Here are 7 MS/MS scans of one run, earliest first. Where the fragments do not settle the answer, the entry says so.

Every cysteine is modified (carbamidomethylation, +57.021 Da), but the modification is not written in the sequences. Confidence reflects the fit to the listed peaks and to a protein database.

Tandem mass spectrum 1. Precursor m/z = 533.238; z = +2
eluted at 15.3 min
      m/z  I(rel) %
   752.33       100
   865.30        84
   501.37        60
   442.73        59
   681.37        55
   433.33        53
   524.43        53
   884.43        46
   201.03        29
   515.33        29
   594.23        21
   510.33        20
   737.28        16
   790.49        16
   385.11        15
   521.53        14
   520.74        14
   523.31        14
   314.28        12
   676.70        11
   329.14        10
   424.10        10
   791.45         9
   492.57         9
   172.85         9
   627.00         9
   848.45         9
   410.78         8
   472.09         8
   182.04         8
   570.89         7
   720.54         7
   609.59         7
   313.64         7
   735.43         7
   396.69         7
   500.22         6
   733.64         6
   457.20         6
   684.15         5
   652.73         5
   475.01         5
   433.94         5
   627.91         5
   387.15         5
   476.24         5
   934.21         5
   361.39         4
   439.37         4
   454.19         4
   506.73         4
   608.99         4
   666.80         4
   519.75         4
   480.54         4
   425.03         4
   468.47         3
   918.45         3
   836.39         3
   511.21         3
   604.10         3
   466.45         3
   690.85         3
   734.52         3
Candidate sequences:
1) AEIASHQM(ox)Y - almost certain
Chemical formula: C45H68N12O16S
From protein: Type II secretion system protein (FXB42_03750, A0A5D0WTF1)
Measured neutral mass: 1064.461 Da
Cleavage: one end was not made by the enzyme
Residues the ladder does not order: A1-E2
Fragment assignments:
- 182.04: y1
- 201.03: b2
- 314.28: b3
- 329.14: y2
- 385.11: b4
- 433.33: y7^2
- 442.73: b8^2
- 454.19: b5-18
- 457.20: y3
- 524.43: p-18^2
- 594.23: y4
- 681.37: y5
- 737.28: b7
- 752.33: y6
- 848.45: y7-17
- 865.30: y7
- 884.43: b8

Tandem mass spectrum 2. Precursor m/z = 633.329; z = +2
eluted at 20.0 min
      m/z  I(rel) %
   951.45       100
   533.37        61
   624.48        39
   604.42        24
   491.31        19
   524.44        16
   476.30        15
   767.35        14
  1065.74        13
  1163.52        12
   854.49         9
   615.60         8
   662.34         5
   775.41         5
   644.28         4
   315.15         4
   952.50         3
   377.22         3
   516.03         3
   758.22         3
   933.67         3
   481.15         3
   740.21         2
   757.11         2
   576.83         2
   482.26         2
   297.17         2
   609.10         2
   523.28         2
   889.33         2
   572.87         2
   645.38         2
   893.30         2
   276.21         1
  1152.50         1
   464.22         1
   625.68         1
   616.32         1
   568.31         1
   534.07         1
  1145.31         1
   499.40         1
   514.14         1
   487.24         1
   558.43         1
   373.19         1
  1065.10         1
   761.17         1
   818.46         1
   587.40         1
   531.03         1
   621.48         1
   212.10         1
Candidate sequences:
1) LSNPSYINTTR - almost certain
Chemical formula: C54H88N16O19
From protein: Flagellar hook-associated protein 1 (flgK, A0A5D0WP00)
Measured neutral mass: 1264.643 Da
Cleavage: one end was not made by the enzyme
Residues the ladder does not order: T10-R11
Fragment assignments:
- 276.21: y2
- 315.15: b3
- 377.22: y3
- 476.30: y8^2
- 481.15: b5-18
- 491.31: y4
- 524.44: y9-18^2
- 533.37: y9^2
- 576.83: y10^2
- 604.42: y5
- 624.48: p-18^2
- 644.28: b6-18
- 662.34: b6
- 767.35: y6
- 775.41: b7
- 854.49: y7
- 951.45: y8
- 952.50: y8 M+1
- 1065.74: y9

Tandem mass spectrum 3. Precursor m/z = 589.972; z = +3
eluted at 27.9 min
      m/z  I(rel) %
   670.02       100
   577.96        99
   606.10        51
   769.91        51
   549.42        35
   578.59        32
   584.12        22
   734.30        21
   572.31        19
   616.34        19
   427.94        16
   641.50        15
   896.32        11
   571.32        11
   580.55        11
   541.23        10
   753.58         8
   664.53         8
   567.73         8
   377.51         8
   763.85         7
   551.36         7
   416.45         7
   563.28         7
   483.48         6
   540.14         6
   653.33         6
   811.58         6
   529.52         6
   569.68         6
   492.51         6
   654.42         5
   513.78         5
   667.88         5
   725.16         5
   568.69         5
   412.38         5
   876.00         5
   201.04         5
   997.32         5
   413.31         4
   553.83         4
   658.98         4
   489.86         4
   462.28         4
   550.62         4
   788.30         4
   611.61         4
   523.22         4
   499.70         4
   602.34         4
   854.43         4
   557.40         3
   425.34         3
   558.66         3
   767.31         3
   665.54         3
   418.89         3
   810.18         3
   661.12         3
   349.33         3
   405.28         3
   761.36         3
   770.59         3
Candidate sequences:
1) QTAEGALNETHSILQR - almost certain
Chemical formula: C73H122N24O27
Measured neutral mass: 1766.894 Da
Cleavage: one end was not made by the enzyme
Residues the ladder does not order: Q1-T2, L14-R16
Fragment assignments:
- 377.51: y6^2
- 412.38: b4-18
- 416.45: y3
- 427.94: y7^2
- 492.51: y8^2
- 529.52: y4
- 541.23: b6-17 or y9-17^2
- 549.42: y9^2
- 567.73: b11-18^2
- 584.12: p-18^3
- 606.10: y10^2
- 616.34: y5
- 641.50: y11^2
- 670.02: y12^2
- 734.30: y13^2
- 753.58: y6
- 769.91: y14^2

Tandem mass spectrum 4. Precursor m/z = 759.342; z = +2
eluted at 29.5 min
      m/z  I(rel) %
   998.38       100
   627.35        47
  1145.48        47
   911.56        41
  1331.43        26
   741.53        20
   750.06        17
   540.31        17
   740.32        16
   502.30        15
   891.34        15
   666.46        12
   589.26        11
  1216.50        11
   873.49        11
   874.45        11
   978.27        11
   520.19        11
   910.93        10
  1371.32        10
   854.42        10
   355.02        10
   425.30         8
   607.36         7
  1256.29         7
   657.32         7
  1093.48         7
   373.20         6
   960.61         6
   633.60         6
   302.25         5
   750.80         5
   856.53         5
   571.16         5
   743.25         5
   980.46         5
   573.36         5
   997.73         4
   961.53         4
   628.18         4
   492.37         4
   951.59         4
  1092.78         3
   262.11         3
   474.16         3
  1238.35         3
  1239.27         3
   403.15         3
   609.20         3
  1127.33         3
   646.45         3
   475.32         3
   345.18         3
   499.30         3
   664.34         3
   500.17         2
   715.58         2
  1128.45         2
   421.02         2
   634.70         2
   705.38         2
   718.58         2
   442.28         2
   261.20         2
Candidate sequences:
1) SVDAFSGNISDYDK - almost certain
Chemical formula: C65H96N16O26
From protein: Flavodoxin (CLNEO_22200, A0A136WCU3)
Measured neutral mass: 1516.669 Da
Cleavage: one end was not made by the enzyme
Residues the ladder does not order: S1-V2
Fragment assignments:
- 262.11: y2
- 302.25: b3
- 345.18: a4
- 355.02: b4-18
- 373.20: b4
- 425.30: y3
- 502.30: b5-18
- 520.19: b5
- 540.31: y4
- 573.36: y10^2
- 589.26: b6-18
- 607.36: b6
- 627.35: y5
- 628.18: y5 M+1
- 664.34: b7
- 666.46: y12^2
- 740.32: y6
- 750.06: p-18^2
- 854.42: y7
- 873.49: b9-18
- 891.34: b9
- 911.56: y8
- 978.27: b10
- 980.46: y9-18
- 998.38: y9
- 1093.48: b11
- 1127.33: y10-18
- 1145.48: y10
- 1216.50: y11
- 1238.35: b12-18
- 1239.27: b12-18 M+1
- 1331.43: y12
- 1371.32: b13

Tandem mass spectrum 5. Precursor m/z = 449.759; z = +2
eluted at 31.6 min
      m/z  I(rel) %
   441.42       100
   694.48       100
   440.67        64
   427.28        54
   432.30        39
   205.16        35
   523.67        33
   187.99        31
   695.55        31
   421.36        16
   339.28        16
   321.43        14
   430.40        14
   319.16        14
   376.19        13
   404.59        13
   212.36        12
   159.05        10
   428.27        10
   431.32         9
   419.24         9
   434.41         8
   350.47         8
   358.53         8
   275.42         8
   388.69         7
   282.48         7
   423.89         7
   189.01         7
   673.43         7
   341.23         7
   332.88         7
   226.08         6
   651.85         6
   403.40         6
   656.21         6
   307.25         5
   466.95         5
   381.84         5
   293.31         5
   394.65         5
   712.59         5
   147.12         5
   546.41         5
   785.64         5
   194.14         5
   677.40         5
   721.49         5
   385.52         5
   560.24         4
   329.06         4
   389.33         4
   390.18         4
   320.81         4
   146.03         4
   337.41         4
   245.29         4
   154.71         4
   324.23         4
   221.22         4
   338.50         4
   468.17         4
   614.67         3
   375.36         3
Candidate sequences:
1) KPIIAGNW - highly likely
Chemical formula: C43H67N11O10
Measured neutral mass: 897.503 Da
Cleavage: one end was not made by the enzyme
Residues the ladder does not order: K1-P2, I4-A5
Fragment assignments:
- 159.05: imm W
- 205.16: y1
- 319.16: y2
- 339.28: b3
- 376.19: y3
- 434.41: b4-18
- 440.67: p-18^2
- 560.24: y5
- 673.43: y6
- 677.40: b7-17
- 694.48: b7
- 695.55: b7 M+1

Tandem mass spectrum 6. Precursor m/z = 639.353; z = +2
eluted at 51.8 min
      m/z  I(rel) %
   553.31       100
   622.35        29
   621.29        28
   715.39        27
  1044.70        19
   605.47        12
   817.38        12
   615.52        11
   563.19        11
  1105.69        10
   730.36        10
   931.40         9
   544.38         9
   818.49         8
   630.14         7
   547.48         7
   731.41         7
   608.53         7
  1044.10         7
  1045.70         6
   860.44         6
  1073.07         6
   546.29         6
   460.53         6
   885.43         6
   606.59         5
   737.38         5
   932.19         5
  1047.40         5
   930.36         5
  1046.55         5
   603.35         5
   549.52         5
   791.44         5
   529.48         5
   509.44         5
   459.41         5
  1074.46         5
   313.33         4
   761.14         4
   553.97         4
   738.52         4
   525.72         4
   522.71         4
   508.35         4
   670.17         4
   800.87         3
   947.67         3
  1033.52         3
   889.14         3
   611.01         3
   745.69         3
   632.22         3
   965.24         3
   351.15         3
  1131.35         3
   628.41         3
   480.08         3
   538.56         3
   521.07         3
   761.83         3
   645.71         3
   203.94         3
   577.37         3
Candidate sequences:
1) TMLAEAISAALGK selected as M+2 - less likely
2) AYGAVVRTNAAGK - less likely
The fragments do not clearly separate these candidates.
Measured neutral mass: 1276.691 Da (M+2 peak)
Fragment assignments (top candidate):
- 459.41: y5
- 730.36: b7 or y8
- 817.38: b8
- 818.49: b8 M+1
- 860.44: a9
- 931.40: a10

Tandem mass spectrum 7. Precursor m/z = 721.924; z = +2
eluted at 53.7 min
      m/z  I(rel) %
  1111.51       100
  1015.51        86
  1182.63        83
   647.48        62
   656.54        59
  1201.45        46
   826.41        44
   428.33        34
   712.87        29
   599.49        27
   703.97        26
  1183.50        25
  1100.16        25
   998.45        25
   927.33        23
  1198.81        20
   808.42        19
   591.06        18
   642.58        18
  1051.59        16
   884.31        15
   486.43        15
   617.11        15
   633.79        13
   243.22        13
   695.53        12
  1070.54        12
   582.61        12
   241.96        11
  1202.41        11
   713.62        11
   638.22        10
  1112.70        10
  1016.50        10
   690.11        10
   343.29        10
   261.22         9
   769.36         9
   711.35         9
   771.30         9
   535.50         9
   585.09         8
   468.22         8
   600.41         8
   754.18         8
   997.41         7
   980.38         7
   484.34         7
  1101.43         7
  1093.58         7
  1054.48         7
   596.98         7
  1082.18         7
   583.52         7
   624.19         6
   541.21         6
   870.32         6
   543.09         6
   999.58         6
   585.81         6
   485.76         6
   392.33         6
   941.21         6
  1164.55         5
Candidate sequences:
1) IKTPCLLTAIAEL - almost certain
Chemical formula: C65H115N15O19S
From protein: Electron transfer flavoprotein small subunit (acrB_2, A0A136WBL4)
Measured neutral mass: 1441.833 Da
Cleavage: one end was not made by the enzyme
Residues the ladder does not order: I1-K2, P4-L7, E12-L13
Fragment assignments:
- 241.96: b2
- 261.22: y2
- 343.29: b3
- 617.11: y6
- 656.54: b12^2 or y12-18^2
- 712.87: p-18^2
- 808.42: b7-18
- 826.41: b7
- 927.33: b8
- 980.38: b9-18
- 998.45: b9
- 999.58: b9 M+1
- 1093.58: b10-18
- 1111.51: b10
- 1112.70: b10 M+1
- 1164.55: b11-18
- 1182.63: b11
- 1183.50: b11 M+1
- 1201.45: y11
- 1202.41: y11 M+1

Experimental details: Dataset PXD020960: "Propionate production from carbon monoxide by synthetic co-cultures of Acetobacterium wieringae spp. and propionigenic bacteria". Organisms in this study: Acetobacterium wieringae and Anaerotignum neopropionicum DSM 3847. Experimental condition: strain: Acetobacterium wieringae strain JM + Anaerotignum neopropionicum DSM 3847; material: cell pellet; treatment: carbon monoxide with 20 mM acetate; medium: basal medium with 1 mM formate, 0.1 g/L yeast extract, 20 mM acetate, CO/N2/CO2 (50:30:20) headspace; time: day 15; extract: SDS lysate, in-gel trypsin digest; fraction: gel slice 3. The digestion used trypsin. Mass spectrometer: LTQ Orbitrap. Fragmentation method: CID. Expect fragment mass errors of up to 0.5 m/z.